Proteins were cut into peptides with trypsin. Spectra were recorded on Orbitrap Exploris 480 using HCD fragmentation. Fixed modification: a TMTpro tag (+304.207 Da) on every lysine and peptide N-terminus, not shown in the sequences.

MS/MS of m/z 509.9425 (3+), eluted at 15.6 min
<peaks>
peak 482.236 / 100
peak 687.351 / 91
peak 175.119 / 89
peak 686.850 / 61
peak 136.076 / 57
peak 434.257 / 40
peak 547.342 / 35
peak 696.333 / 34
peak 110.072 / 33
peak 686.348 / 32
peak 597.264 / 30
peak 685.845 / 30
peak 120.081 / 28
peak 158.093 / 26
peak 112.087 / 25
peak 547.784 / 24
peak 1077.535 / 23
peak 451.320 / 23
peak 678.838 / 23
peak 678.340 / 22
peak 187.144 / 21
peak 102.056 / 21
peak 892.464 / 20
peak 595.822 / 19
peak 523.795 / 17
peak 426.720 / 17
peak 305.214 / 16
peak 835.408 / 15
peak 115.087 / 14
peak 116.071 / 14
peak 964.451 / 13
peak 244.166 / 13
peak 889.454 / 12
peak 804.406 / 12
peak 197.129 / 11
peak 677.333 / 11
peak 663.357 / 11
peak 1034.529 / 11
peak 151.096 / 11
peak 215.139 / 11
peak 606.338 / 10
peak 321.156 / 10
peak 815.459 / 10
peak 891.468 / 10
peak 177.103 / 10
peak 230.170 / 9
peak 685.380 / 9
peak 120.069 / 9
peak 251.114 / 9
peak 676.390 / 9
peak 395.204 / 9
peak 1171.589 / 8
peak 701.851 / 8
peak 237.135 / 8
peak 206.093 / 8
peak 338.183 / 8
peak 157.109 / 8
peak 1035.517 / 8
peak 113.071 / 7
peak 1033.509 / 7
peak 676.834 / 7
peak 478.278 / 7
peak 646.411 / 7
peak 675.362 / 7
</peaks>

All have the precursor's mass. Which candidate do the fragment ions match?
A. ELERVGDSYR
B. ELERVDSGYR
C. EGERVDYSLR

The answer is B, ELERVDSGYR.

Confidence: 99%
Explained peaks: 102.06 immonium E, 112.09 immonium R-NH3, 136.08 immonium Y, 157.11 y1-H2O, 158.09 y1-NH3, 175.12 y1, 305.21 whole tag, 321.16 y2-NH3, 338.18 y2, 395.20 y3, 426.72 y7++, 434.26 b1, 482.24 y4, 523.80 b6++, 547.34 b2, 547.78 y9++, 595.82 b8++, 597.26 y5, 676.39 b3, 696.33 y6, 815.46 b4-NH3, 835.41 y7-NH3, 964.45 y8-NH3, 1077.54 y9-NH3